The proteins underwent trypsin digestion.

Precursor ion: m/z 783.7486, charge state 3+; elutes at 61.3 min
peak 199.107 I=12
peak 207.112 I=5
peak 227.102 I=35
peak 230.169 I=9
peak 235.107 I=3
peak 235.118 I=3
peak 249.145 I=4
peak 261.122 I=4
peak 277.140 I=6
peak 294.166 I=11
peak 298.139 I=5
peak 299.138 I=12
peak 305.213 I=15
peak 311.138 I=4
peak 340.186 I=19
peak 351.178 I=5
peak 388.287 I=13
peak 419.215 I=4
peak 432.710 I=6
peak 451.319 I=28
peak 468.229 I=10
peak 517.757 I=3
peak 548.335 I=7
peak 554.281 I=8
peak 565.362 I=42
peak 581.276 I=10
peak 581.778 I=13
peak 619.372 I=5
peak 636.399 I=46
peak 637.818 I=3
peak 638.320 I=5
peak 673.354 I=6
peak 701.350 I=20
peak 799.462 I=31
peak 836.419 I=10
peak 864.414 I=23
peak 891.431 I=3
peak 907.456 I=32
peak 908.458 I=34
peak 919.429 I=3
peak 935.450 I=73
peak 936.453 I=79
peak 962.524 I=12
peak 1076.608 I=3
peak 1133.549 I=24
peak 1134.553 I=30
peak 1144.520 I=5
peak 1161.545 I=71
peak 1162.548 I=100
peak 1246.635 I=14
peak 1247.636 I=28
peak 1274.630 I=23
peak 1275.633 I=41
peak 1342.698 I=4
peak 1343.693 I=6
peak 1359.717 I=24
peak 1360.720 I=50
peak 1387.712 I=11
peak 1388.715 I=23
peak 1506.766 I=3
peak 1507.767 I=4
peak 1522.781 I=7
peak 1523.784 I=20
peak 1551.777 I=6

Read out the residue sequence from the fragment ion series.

At charge 3+, a precursor m/z of 783.7486 gives a neutral mass of 2348.224 Da.

y ladder, read from the C-terminal end, beginning with water plus a proton (19.018):
y1 451.319: +432.301 = K(+304.21)
y2 565.362: +114.043 = N
y3 636.399: +71.037 = A
y4 799.462: +163.063 = Y
y5 962.524: +163.062 = Y
MH+ minus the last y ion: 1386.71 = residues left unassigned

With a proton (1.007) as the starting point, the b ladder from the N-terminus reads:
b2 294.166: +293.159 = a gap that may be H + R (this step gives no order)
b4 554.281: +260.115 = a gap that may be L/I + M(+15.99), or P + Y (this step gives no order)
b5 701.350: +147.069 = F
b6 864.414: +163.064 = Y
b7 935.450: +71.036 = A
b9 1161.545: +226.095 = a gap that may be E + P (this step gives no order)
b10 1274.630: +113.085 = L/I
b11 1387.712: +113.082 = L/I

These singly charged ions give only part of the sequence: <293.159><260.115>FYA<226.095>LLYYANK[TMTpro]. Leu and Ile weigh the same, so both are written L.

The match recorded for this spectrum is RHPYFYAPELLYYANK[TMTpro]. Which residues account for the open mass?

293.159 = RH (calculated 293.160)
260.115 = PY (calculated 260.116)
226.095 = PE (calculated 226.095)
Calculated mass 2348.228 Da; observed 2348.224 Da.

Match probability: 99%
What each peak is: 1162.548: b9 13C, 936.453: b7 13C, 935.450: b7, 1161.545: b9, 636.399: y3, 565.362: y2, 908.458: a7 13C, 907.456: a7, 799.462: y4, 1134.553: a9 13C, 451.319: y1, 1359.717: a11, 1133.549: a9, 864.414: b6, 1274.630: b10, 701.350: b5, 340.186: internal PEL, 305.213: tag ion, 1246.635: a10, 581.778: b9²⁺ 13C, 962.524: y5, 294.166: b2, 1387.712: b11, 836.419: a6, 468.229: b7²⁺, 581.276: b9²⁺, 554.281: b4, 548.335: y2-NH3, 432.710: b6²⁺, 673.354: a5, 277.140: b2-NH3, 298.139: internal APE, 619.372: y3-NH3, 351.178: b5²⁺, 1144.520: b9-NH3, 637.818: b10²⁺